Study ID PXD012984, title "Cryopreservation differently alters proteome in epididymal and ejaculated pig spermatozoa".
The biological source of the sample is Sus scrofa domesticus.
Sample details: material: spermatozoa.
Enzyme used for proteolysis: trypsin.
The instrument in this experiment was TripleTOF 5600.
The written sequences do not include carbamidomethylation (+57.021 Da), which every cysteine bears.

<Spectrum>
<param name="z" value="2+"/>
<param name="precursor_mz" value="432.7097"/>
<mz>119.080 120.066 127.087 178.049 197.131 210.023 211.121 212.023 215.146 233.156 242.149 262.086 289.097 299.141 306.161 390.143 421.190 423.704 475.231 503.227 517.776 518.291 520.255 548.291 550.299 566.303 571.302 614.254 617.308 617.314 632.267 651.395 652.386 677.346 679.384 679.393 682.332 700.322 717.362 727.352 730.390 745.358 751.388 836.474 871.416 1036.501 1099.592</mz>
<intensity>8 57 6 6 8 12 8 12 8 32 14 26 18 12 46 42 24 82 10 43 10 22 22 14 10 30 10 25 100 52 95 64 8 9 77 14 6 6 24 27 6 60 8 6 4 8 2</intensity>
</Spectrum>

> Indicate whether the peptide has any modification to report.
No.

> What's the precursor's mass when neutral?
With 1.00728 as the proton mass, (m/z − 1.00728) × 2 = 863.405 Da.

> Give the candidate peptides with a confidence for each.
TCQLELT, very strong, 99%

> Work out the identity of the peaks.
120.066 [y1], 262.086 [b2], 390.143 [b3], 503.227 [b4], 632.267 [b5], 745.358 [b6], 614.254 [b5-H2O], 727.352 [b6-H2O], 475.231 [a4], 717.362 [a6], 423.704 [p-H2O++]